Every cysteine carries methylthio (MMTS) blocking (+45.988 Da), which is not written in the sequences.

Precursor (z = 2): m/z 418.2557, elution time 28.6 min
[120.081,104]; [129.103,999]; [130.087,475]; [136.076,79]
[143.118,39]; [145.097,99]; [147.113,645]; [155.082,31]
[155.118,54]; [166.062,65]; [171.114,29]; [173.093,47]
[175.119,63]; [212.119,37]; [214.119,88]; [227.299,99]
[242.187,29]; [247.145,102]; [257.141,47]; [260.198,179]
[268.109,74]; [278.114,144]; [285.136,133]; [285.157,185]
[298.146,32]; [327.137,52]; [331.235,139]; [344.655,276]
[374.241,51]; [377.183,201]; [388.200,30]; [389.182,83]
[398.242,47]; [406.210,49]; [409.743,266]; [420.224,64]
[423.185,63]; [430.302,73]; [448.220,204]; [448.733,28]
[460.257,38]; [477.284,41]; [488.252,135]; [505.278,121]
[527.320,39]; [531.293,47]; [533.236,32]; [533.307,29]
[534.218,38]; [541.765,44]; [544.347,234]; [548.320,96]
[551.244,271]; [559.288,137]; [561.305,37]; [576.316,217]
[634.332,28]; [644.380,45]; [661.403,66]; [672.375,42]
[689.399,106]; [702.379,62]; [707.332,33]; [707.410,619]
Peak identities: 129.103 y_1-H2O, 130.087 y_1-NH3, 136.076 immonium Y, 143.118 VA-CO internal, 147.113 y_1, 171.114 VA internal, 214.119 NV internal, 242.187 y_2-H2O, 260.198 y_2, 278.114 YN internal, 285.157 NVA internal, 331.235 y_3, 377.183 YNV internal, 388.200 b_3-H2O, 389.182 b_3-NH3, 398.242 NVAI internal, 406.210 b_3, 409.743 precursor-NH3²⁺, 430.302 y_4, 448.220 YNVA internal, 477.284 a_4, 488.252 b_4-NH3, 505.278 b_4, 527.320 y_5-NH3, 544.347 y_5, 548.320 a_5, 559.288 b_5-NH3, 576.316 b_5, 661.403 a_6, 672.375 b_6-NH3, 689.399 b_6, 707.410 y_6
Putative peptide: KYNVAIK (confident, 99%)
Molecular formula: C39H66N10O10
Precursor mass error: +0.6 ppm
Matched intensity: 72%
Bond coverage: 6 of 6
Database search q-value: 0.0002
Measured neutral mass: 834.497 Da

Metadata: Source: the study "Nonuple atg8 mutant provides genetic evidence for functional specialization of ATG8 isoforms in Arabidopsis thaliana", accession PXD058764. Origin (species): Arabidopsis thaliana. The sample: strain: Col-0; material: seedlings, 7-day-old; extract: streptavidin pull-down of biotinylated proteins, on-bead trypsin digest. Peptides were produced with trypsin as the protease. Spectra were acquired by HCD fragmentation; the instrument was Orbitrap Exploris 480.